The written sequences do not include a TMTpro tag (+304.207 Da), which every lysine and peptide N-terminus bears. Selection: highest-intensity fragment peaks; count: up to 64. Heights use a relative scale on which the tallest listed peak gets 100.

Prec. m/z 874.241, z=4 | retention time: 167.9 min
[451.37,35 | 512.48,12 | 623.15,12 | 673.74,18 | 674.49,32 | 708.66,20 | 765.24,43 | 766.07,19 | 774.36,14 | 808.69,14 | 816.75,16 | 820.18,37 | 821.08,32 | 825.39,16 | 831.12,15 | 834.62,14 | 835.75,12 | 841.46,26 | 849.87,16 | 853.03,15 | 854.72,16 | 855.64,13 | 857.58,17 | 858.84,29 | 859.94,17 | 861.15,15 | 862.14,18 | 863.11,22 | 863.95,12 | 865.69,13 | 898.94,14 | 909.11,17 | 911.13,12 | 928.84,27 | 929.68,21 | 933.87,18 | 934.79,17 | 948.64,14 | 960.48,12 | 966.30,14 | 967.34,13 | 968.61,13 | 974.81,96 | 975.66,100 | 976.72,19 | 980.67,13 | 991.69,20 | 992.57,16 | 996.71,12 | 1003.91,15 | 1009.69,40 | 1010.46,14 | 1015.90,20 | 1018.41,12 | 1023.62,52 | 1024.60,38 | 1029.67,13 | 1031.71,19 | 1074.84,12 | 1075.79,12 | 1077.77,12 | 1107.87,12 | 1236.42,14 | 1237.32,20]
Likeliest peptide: GGINTYIPLISLPLVPGFPYPTAATTAAAFR
ID confidence: 0.60
Neutral mass: 3492.935 Da
Interpreted peaks: {"820.18": "y16(2+)", "928.84": "b15(2+)", "974.81": "y19(2+)", "980.67": "y10", "1023.62": "b7", "1024.60": "b7 isotope", "1074.84": "y21(2+)", "1236.42": "y24(2+)"}

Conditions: The biological material was derived from Homo sapiens. Conditions of this sample: strain: HEK293T; material: cultured cells; extract: AHA-labelled newly synthesized proteins, streptavidin enrichment. Proteolytic enzyme: trypsin. The spectra come from Orbitrap Fusion Lumos, and fragmentation was by CID. The fragment scans are low resolution (about ±0.5 m/z).